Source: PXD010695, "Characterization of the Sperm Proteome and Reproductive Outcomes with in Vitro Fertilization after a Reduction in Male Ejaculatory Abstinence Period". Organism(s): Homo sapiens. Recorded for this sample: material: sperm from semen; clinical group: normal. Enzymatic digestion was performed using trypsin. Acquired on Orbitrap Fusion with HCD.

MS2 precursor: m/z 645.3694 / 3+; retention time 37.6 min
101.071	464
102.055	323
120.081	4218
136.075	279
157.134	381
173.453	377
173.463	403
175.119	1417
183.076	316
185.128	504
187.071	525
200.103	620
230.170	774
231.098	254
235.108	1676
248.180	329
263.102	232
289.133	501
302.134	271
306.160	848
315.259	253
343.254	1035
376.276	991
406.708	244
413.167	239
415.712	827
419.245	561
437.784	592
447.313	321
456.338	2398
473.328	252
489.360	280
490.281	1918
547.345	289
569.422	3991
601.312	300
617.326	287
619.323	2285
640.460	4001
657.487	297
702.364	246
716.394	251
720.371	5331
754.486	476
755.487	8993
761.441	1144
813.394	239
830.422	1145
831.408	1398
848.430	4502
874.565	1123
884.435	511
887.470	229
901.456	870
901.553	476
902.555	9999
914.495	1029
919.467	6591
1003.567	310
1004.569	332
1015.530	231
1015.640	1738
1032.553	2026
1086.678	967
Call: (+229.16)-ILLAN(+0.98)FLAQTEALMR
Estimated confidence: 99%
Modifications: a TMT 6/10/11-plex tag on the N-terminus and deamidation on N5
Molecular formula: C85[13C]4H149N20[15N]O24S
Calculated monoisotopic mass: 1933.0910 Da
Precursor mass error: -2.4 ppm
Backbone bonds with an ion: 14 of 14
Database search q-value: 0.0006
Protein: Glucose-6-phosphate isomerase (GPI, P06744)
Organism: Homo sapiens
Observed mass: 1933.086 Da
Stretches of unproven order: none
Explained peaks: {"imm. Q": 101.071, "imm. E": 102.055, "imm. F": 120.081, "int(LA-CO)": 157.134, "y1": 175.119, "int(LA)": 185.128, "int(AN(+0.98))": 187.071, "int(AQ)": 200.103, "whole tag": 230.170, "int(TE)": 231.098, "int(N(+0.98)F-CO)": 235.108, "int(N(+0.98)F)": 263.102, "y2-NH3": 289.133, "int(TEA)": 302.134, "y2": 306.160, "a1": 315.259, "b1": 343.254, "y7-H2O 2+": 415.712, "y3": 419.245, "b2": 456.338, "y4": 490.281, "b3": 569.422, "y5-H2O": 601.312, "y5": 619.323, "b4": 640.460, "y6-H2O": 702.364, "y6": 720.371, "b5": 755.487, "y7-H2O": 830.422, "y7-NH3": 831.408, "y7": 848.430, "a6": 874.565, "y8-H2O": 901.456, "b6": 902.555, "y8": 919.467, "y9-NH3": 1015.530, "b7": 1015.640, "y9": 1032.553, "b8": 1086.678}